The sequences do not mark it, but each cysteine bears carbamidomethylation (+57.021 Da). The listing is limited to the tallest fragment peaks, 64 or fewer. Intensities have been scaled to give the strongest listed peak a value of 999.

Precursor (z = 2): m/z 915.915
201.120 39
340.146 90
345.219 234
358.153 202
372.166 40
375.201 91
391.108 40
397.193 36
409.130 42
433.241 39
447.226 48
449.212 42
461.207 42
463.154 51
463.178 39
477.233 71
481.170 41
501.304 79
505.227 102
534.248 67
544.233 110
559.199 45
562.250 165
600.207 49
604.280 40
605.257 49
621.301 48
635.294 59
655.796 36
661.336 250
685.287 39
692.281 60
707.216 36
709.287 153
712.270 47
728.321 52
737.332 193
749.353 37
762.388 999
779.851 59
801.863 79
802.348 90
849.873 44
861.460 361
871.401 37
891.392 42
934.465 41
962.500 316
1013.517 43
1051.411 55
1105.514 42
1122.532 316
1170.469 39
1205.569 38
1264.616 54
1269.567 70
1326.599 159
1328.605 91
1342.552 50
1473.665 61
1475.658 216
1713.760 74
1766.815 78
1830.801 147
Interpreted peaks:
- 345.219: y3
- 501.304: y5
- 661.336: y6
- 762.388: y7
- 861.460: y8
- 962.500: y9
- 1122.532: y10
- 1269.567: y11
- 635.294: y11^2
- 1326.599: y12
- 1473.665: y13
- 737.332: y13^2
- 801.863: y14^2
- 358.153: b3
- 505.227: b4
- 562.250: b5
- 709.287: b6
- 1170.469: b10
- 1105.514: y10-NH3
- 1205.569: y11-CH4SO
- 728.321: y13-H2O^2
- 340.146: b3-H2O
- 544.233: b5-H2O
- 1051.411: b9-H2O
- 201.120: a2
- 477.233: a4
- 1830.801: precursor
- 481.170: internal EFGM(+15.99)
Putative peptide: EVEFGM(+15.99)CTVTCGVGIR
Est. probability: 0.99
Could also be: none
Matched intensity: 70%
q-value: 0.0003
Order not shown by the fragments: E1-V2, G12-V13, G14-R16

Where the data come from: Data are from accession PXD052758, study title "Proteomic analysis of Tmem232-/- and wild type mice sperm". Taxon: Mus musculus. Conditions of this sample: material: sperm from caudal epididymis; time: 8 weeks old; multiplexed genotypes: Tmem232 knockout and wild type. Enzymatic digestion was performed using trypsin. Measured on timsTOF Pro. Where isotope peaks gave a fragment's charge, it was converted to its singly charged m/z.